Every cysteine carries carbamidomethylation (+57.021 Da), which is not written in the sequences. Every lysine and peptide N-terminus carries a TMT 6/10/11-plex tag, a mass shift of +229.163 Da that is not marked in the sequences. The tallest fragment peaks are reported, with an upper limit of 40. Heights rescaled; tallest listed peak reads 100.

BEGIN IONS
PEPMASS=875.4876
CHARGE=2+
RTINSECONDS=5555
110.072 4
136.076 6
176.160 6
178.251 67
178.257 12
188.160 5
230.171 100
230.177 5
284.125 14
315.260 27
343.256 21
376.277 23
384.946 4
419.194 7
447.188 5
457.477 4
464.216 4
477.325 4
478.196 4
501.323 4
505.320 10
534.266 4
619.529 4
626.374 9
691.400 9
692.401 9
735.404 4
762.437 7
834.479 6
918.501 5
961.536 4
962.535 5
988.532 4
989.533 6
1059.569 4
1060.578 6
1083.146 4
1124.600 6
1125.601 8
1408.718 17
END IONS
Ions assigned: 376.277 y1, 505.320 y2, 691.400 y3, 762.437 y4, 961.536 y6, 1124.600 y7, 343.256 b1, 626.374 b4, 988.532 b7, 1059.569 b8, 315.260 a1, 284.125 internal PAD, 447.188 internal PADY, 478.196 internal ADYQ, 136.076 immonium Y, 230.171 whole tag
Proposed peptide: LPADYQAAWEK
Match probability: 0.99
Molecular formula: C76[13C]8H126N16[15N]2O22; Theoretical neutral mass: 1748.9503 Da; Cleavages seen: 7 of 10; Protein match: DNA-binding ferritin-like protein (Dps family) (Dhaf_1681, B8FPR3); Protein's organism: Desulfitobacterium hafniense; Precursor neutral mass: 1748.961 Da

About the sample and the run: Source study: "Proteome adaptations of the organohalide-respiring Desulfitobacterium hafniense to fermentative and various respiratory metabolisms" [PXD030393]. The biological material was derived from Desulfitobacterium hafniense DCB-2. Conditions of this sample: strain: DCB-2; material: cells; extract: OFF-Gel peptide fraction; fraction: 02. The digestion used trypsin. Fragment spectra were generated by HCD and measured on Orbitrap Fusion Lumos.